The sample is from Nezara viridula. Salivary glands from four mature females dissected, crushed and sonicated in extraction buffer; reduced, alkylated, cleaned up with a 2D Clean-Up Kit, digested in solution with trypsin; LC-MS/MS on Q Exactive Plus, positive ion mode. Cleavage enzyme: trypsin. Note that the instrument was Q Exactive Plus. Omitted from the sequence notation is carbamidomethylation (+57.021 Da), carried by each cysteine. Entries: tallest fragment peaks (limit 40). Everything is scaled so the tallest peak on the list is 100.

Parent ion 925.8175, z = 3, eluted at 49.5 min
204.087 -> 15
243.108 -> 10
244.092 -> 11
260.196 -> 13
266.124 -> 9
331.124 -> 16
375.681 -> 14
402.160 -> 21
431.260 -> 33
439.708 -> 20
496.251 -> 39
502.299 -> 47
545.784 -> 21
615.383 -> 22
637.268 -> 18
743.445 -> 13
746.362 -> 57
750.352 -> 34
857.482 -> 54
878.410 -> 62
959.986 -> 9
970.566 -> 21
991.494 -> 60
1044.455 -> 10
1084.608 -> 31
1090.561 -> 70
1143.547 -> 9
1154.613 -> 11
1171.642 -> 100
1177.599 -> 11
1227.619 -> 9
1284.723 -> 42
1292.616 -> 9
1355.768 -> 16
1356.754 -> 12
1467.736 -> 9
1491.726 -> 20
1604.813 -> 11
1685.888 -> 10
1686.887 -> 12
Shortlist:
#1 HQQENIQLVSDQAISNINQIAGNIK [almost certain, 99%]
PTMs: none; Monoisotopic mass: 2774.4311 Da; Error: -0.2 ppm; Backbone bonds with an ion: 19 of 24; Observed mass: 2774.431 Da; Order not shown by the fragments: H1-Q2, Q3-N5, G22-N23, I24-K25
Explained peaks:
  243.108 NQ internal
  244.092 EN internal
  260.196 y2
  266.124 b2
  331.124 SDQ internal
  375.681 b6++
  402.160 SDQA internal
  431.260 y4
  439.708 b7++
  496.251 b8++
  502.299 y5
  545.784 b9++
  615.383 y6
  637.268 b5
  743.445 y7
  746.362 b13++
  750.352 b6
  857.482 y8
  878.410 b7
  959.986 b17++
  970.566 y9
  991.494 b8
  1084.608 y10
  1090.561 b9
  1154.613 y11-NH3
  1171.642 y11
  1177.599 b10
  1284.723 y12
  1292.616 b11
  1355.768 y13
  1491.726 b13
  1604.813 b14
  1685.888 y16
  1686.887 y16 13C